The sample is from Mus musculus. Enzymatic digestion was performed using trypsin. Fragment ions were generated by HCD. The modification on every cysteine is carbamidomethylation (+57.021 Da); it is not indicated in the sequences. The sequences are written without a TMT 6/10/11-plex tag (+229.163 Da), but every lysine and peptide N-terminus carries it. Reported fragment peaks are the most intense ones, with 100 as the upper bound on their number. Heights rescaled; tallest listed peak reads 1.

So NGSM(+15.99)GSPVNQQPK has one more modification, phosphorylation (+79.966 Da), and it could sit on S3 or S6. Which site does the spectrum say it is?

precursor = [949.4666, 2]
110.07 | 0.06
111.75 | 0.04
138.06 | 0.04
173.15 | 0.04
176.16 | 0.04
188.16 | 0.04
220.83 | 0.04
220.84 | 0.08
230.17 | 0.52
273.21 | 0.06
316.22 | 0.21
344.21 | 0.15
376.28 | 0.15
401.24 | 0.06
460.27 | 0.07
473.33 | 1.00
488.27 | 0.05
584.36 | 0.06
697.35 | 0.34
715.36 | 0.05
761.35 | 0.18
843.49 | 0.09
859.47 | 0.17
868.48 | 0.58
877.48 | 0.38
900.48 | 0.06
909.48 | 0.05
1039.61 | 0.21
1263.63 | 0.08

Placement on S6 fits b3 at 488.27 and y9 at 1263.63; placement on S3 does not. Result: site S6, NGSM(+15.99)GS(+79.97)PVNQQPK.

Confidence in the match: very strong, 99%
Annotation:
| m/z | ion |
|---|---|
| 376.28 | y1 |
| 473.33 | y2 |
| 843.49 | y5 |
| 1039.61 | y7 |
| 1263.63 | y9 |
| 344.21 | b1 |
| 401.24 | b2 |
| 488.27 | b3 |
| 584.36 | y3-17 |
| 761.35 | b6-98 |
| 316.22 | a1 |
| 460.27 | a3 |
| 900.48 | precursor-98^2 |
| 230.17 | cleaved tag |